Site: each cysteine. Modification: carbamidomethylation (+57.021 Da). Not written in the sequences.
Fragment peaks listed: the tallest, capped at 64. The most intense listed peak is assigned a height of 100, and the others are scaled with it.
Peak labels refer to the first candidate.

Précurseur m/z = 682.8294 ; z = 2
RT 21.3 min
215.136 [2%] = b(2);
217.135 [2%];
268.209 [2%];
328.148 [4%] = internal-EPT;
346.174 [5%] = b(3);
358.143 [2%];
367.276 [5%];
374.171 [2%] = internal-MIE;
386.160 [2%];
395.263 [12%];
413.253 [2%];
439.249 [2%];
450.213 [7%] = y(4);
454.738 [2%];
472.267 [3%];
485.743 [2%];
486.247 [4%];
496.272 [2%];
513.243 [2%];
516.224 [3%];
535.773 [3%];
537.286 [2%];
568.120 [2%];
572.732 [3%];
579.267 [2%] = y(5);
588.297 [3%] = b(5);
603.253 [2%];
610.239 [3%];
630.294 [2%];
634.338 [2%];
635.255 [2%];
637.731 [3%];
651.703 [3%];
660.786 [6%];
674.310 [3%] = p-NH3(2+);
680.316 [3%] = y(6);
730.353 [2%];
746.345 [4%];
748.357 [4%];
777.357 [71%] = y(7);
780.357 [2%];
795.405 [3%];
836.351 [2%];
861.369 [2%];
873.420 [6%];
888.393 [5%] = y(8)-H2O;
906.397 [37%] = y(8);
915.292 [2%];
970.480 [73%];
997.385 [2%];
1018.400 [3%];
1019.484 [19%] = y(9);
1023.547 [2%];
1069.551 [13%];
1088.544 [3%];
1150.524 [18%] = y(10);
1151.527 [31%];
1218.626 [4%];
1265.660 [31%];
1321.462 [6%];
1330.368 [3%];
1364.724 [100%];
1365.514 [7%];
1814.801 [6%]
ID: TLMIEPTESESK - near certain
Molecular formula: C57H97N13O23S | Monoisotopic mass: 1363.6541 Da | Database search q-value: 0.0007 | Organism: Periconia digitata | Measured neutral mass: 1363.644 Da | Residues whose order the peaks leave open: T1-L2, S9-K12

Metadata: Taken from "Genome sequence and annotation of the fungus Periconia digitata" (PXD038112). Organism(s): Periconia digitata. The sample: strain: Y3 (CNCM I-4278); material: mycelium. Proteolytic enzyme: trypsin. Instrument | timsTOF Pro.